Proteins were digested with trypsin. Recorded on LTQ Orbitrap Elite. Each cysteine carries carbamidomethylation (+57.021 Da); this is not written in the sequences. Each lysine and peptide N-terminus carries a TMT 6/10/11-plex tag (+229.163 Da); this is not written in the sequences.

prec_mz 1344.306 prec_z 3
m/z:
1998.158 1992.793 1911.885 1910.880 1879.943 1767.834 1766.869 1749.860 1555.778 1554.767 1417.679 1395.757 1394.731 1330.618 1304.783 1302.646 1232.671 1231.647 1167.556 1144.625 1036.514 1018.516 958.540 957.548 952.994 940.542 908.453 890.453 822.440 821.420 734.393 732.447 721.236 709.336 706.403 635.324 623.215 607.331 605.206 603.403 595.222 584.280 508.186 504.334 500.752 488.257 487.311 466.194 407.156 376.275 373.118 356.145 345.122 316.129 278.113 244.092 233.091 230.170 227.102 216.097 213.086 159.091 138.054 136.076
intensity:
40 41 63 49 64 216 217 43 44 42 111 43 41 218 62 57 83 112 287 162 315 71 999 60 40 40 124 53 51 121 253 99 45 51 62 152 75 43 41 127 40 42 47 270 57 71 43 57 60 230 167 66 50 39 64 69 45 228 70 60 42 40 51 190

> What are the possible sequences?
EEFVSSQMYSTNYDQILPDCYSWPEEVQK
Probability correct: 99%
Lower-ranked matches: none found

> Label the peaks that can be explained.
958.540 [y6]; 1036.514 [b7]; 1167.556 [b8]; 504.334 [y2]; 734.393 [b4]; 376.275 [y1]; 230.170 [intact tag]; 1330.618 [b9]; 136.076 [immonium Y]; 373.118 [internal PDC]; 1144.625 [y7]; 635.324 [b3]; 603.403 [y3]; 908.453 [b6]; 821.420 [b5]; 1231.647 [y8]; 732.447 [y4]; 623.215 [internal PDCYS]; 488.257 [b2]; 1018.516 [b7-H2O]; 227.102 [internal PE]; 244.092 [internal DQ]; 356.145 [internal PEE]; 278.113 [internal NY]; 407.156 [internal YDQ]; 216.097 [internal SQ]; 466.194 [internal YSTN]; 890.453 [b6-H2O]; 607.331 [a3]; 487.311 [y2-NH3]; 213.086 [internal PD]; 1394.731 [y9]; 159.091 [immonium W]

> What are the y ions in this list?
y1, y2, y3, y4, y6, y7, y8 and y9.

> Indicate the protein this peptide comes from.
NADP-dependent malic enzyme (Me1, P13697), residues 537 to 565.